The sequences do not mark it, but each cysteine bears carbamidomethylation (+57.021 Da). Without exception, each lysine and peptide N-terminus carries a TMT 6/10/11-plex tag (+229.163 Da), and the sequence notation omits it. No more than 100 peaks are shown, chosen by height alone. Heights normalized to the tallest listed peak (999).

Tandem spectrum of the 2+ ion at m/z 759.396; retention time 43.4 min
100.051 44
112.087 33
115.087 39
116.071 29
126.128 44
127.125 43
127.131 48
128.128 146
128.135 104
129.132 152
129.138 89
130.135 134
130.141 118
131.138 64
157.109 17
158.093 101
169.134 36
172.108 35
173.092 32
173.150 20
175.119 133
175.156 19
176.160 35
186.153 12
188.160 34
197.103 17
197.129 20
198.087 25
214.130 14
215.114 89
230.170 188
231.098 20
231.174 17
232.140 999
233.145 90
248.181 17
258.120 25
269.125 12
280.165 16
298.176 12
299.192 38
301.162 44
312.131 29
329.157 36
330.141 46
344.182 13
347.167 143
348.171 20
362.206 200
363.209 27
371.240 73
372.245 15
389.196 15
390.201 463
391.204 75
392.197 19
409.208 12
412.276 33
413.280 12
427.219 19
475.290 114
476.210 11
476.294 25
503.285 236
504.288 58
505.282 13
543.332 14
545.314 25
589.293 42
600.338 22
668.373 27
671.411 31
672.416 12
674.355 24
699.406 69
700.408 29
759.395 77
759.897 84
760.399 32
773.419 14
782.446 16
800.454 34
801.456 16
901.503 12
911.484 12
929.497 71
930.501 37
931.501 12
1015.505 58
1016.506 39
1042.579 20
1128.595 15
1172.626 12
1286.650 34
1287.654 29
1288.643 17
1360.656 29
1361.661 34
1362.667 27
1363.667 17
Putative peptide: CLPVTELEN[Deamidated]GR (prob. 0.99)
Monoisotopic mass: 1516.7758 Da; Share of listed intensity explained: 84%; Backbone bonds with an ion: 10 of 10; Organism: Mus musculus; Neutral mass: 1516.777 Da; Residues whose order the peaks leave open: none
Peaks accounted for:
112.087  imm R-NH3
126.128  tag reporter
127.125  tag reporter
127.131  tag reporter
128.128  tag reporter
128.135  tag reporter
129.132  tag reporter
129.138  tag reporter
130.135  tag reporter
130.141  tag reporter
131.138  tag reporter
157.109  y1-H2O
158.093  y1-NH3
169.134  int. PV-CO
175.119  y1
197.129  int. PV
214.130  y2-H2O
215.114  y2-NH3
230.170  tag ion
231.098  int. TE
231.174  tag ion isotope
232.140  y2
233.145  y2 isotope
280.165  int. PVT-H2O
298.176  int. PVT
329.157  y3-H2O
330.141  y3-NH3
344.182  int. TEL
347.167  y3
348.171  y3 isotope
362.206  a1
363.209  a1 isotope
390.201  b1
391.204  b1 isotope
427.219  int. PVTE
475.290  a2
476.210  y4
476.294  a2 isotope
503.285  b2
504.288  b2 isotope
589.293  y5
600.338  b3
671.411  a4
672.416  a4 isotope
699.406  b4
700.408  b4 isotope
759.395  precursor++
759.897  precursor++ isotope
760.399  precursor++ 2nd isotope
782.446  b5-H2O
800.454  b5
801.456  b5 isotope
901.503  a6
911.484  b6-H2O
929.497  b6
930.501  b6 isotope
931.501  b6 2nd isotope
1015.505  y9
1016.506  y9 isotope
1042.579  b7
1128.595  y10
1286.650  b9
1287.654  b9 isotope

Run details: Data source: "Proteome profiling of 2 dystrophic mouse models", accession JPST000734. Sample species: Mus musculus. Experimental condition: strain: C57BL/6 background; material: tibialis anterior muscle; health: mixed: healthy and Duchenne muscular dystrophy models; time: 80 weeks of age; multiplexed genotypes: wild type, mdx, mdx52 (3 mice each); fraction: IEF fraction 16. Proteins were cut into peptides with trypsin. MS/MS on Q Exactive, fragmentation by HCD.